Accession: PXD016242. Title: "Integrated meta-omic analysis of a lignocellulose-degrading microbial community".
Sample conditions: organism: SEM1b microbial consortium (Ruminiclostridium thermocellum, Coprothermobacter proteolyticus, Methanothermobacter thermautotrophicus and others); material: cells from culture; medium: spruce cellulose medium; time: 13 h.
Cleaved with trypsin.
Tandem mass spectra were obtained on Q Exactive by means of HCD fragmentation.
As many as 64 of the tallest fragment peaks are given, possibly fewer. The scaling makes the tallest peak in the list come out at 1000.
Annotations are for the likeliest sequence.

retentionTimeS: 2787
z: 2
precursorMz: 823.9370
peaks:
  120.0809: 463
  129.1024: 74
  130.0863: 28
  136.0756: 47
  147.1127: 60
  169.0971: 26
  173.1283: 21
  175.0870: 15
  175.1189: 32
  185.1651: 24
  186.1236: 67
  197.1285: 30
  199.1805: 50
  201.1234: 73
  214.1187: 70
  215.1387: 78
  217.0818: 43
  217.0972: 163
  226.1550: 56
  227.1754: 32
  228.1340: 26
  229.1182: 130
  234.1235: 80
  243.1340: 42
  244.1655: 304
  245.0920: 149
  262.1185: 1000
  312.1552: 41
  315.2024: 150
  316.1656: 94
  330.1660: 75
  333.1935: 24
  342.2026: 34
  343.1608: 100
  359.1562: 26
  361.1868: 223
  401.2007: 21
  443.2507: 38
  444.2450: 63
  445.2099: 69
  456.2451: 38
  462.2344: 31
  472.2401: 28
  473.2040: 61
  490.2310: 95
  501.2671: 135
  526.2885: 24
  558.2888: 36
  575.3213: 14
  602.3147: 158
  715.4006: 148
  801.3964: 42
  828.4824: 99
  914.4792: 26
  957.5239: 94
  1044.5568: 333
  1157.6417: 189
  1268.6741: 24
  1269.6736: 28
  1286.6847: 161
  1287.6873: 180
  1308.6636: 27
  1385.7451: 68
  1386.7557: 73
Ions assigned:
262.12,b2+
120.08,imm F
1044.56,y10+
244.17,y2+
361.19,b3+
1157.64,y11+
1287.69,y12+ 13C
1286.68,y12+
602.31,y6+
315.20,y3+
245.09,b2-NH3+
715.40,y7+
501.27,y5+
229.12,int(VE)
343.16,int(NVE)
828.48,y8+
490.23,b4+
957.52,y9+
234.12,a2+
215.14,int(LT)
330.17,int(ELS)
129.10,y1-H2O+
201.12,int(LS)
1386.76,y13+ 13C
214.12,int(NV)
1385.75,y13+
186.12,int(NV-CO)
444.25,y4+
473.20,b4-NH3+
147.11,y1+
226.16,y2-H2O+
199.18,int(IL-CO)
217.08,int(SE)
243.13,int(EL)
312.16,int(ELS-H2O)
443.25,int(LSEI)
456.25,int(NVEL)
342.20,int(VEL)
227.18,int(IL)
462.23,a4+
197.13,int(LT-H2O)
1269.67,y12-H2O+ 13C
130.09,y1-NH3+
359.16,int(TGEA)
169.10,int(AP)
333.19,a3+
1268.67,y12-H2O+
173.13,int(LS-CO)
401.20,int(LTGE)
Proposed peptides:
1. FNVELSEILTGEAPK (confidence 0.99)
Chemical formula: C74H119N17O25; Precursor mass error: +1.9 ppm; Explained intensity: 89%; Backbone bonds with an ion: 13 of 14; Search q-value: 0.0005; Protein match: Cupin 2 conserved barrel domain protein (Cthe_0552, A3DCV9); Neutral mass: 1645.859 Da; Residues the ladder does not order: F1-N2